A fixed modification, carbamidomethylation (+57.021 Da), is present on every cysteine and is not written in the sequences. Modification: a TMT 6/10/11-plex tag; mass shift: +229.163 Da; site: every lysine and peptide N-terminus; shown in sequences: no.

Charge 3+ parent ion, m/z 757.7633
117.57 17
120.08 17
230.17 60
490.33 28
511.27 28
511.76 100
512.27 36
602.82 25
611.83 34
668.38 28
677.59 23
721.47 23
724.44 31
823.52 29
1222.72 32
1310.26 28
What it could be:
1) SRDGYVDISLLVSFNK (prob. 90%)
Modifications: only the fixed ones | Formula: C97[13C]8H169N23[15N]2O30 | Calculated monoisotopic mass: 2270.2676 Da | Intensity explained: 60% | From protein: La-related protein 7 (Larp7, Q05CL8) | Neutral mass: 2270.268 Da | Order not shown by the fragments: S1-D7, I8-S9, S13-F14, N15-K16
Peak labels: 120.08 (F immonium) | 490.33 (y2) | 511.76 (b7²⁺) | 602.82 (b9-H2O²⁺) | 611.83 (b9²⁺) | 668.38 (b10²⁺) | 724.44 (y4) | 823.52 (y5) | 1222.72 (b9)

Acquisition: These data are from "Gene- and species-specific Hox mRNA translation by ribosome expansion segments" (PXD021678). Organism of origin: Mus musculus. Sample conditions: strain: FVB; material: embryo lysate; time: embryonic day 11.5; extract: 4xS1m aptamer RNA pulldown, RNase A eluate. The protease here was trypsin. For these measurements the instrument was LTQ Orbitrap Elite and fragmentation was done by HCD. MS2 resolution: low (0.5 m/z tolerance).